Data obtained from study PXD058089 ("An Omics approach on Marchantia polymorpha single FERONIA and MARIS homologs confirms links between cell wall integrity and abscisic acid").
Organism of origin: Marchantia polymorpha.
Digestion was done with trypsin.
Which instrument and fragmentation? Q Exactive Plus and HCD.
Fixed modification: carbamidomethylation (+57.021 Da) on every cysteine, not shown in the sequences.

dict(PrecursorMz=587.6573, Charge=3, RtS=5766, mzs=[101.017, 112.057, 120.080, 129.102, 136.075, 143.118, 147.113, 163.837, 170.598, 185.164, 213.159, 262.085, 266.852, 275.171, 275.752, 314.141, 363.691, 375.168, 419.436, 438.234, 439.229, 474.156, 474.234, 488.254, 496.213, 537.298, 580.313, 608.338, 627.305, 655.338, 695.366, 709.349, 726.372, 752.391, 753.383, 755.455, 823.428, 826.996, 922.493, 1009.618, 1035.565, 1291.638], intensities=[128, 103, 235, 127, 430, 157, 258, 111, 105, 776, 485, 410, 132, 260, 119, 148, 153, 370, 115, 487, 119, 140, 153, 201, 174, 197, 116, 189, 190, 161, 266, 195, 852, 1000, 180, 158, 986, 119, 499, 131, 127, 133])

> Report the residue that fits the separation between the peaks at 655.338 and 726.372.
Measured gap 71.034 versus residue mass 71.037: a match to alanine (A).

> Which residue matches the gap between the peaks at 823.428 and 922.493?
They sit 99.065 apart, and that matches valine (V) (residue mass 99.068).

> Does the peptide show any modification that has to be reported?
No.

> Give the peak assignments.
147.113 = y1, 275.171 = y3, 438.234 = y4, 537.298 = y5, 608.338 = y6, 695.366 = y7, 752.391 = y8, 823.428 = y9, 922.493 = y10, 1035.565 = y11, 213.159 = b2, 655.338 = b7, 726.372 = b8, 129.102 = y1-H2O, 709.349 = b8-NH3, 185.164 = a2, 136.075 = imm Y

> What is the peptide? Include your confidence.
{"VIEAGANALVAGSAVYGAK": "very high, 99%"}